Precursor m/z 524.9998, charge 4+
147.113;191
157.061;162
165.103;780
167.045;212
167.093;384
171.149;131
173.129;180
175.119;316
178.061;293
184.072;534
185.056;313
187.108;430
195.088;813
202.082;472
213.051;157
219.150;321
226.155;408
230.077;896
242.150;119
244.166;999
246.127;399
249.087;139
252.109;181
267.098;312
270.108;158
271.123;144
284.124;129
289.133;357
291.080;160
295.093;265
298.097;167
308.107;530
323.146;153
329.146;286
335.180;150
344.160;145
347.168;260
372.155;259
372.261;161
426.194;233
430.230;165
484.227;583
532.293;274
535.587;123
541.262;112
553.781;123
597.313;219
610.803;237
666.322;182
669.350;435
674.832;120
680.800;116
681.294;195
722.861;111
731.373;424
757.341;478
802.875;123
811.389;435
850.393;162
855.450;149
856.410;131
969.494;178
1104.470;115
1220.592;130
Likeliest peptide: NDVFC[Carbamidomethyl]LQNHNSVHC[Carbamidomethyl]KPK
Certainty: very strong, 99%
Mods: carbamidomethylation on C5 and carbamidomethylation on C14; Monoisotopic mass: 2095.9680 Da; Mass error: +1.0 ppm; Backbone bonds with an ion: 14 of 16; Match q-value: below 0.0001; Source protein: GDH/6PGL endoplasmic bifunctional protein (h6pd, A0A8P4G5N0); Organism: Dicentrarchus labrax; Order not fixed by the main ion series: N1-D2, S11-V12
Matched peaks: y1 147.11, a2 202.08, b2-NH3 213.05, y2-H2O 226.16, b2 230.08, y2 244.17, b3 329.15, y5++ 335.18, y3 372.26, int. HC[Carbamidomethyl]K 426.19, y4 532.29, y13+++ 541.26, y9++ 553.78, y10++ 610.80, y11-NH3++ 666.32, y5 669.35, y11++ 674.83, y12-NH3++ 722.86, y12++ 731.37, y13-NH3++ 802.88, y13++ 811.39, y7 855.45, y8 969.49, y10 1220.59

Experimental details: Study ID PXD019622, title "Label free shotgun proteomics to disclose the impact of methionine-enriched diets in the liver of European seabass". In terms of species, the sample is from Dicentrarchus labrax. Protease for the digest: trypsin. Mass spectrometer: Q Exactive.